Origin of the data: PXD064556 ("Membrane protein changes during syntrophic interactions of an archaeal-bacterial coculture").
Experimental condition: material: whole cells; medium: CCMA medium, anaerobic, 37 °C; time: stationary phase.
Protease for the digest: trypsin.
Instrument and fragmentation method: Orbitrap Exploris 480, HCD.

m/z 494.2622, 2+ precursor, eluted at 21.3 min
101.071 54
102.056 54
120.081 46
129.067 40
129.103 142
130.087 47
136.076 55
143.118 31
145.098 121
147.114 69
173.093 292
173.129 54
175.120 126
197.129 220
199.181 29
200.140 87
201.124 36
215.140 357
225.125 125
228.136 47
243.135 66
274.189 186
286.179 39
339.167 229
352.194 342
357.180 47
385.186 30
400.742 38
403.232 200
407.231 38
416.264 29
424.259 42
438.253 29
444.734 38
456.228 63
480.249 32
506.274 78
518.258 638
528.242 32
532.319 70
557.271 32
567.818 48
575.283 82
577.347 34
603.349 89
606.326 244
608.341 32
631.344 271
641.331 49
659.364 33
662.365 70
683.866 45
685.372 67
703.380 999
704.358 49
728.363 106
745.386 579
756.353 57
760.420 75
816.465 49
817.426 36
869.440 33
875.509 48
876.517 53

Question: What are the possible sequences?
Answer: ELNIDEVR, secure, 99%

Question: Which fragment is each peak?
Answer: 102.056 a1 | 175.120 y1 | 215.140 a2 | 225.125 b2-H2O | 243.135 b2 | 274.189 y2 | 339.167 b3-H2O | 357.180 b3 | 403.232 y3 | 518.258 y4 | 631.344 y5 | 728.363 y6-NH3 | 745.386 y6
Probable second peptide in the scan: TAIPPFNTK/2 at m/z 494.78, with 147.114 y1 | 173.093 b2 | 286.179 b3 | 606.326 y5 | 703.380 y6 | 816.465 y7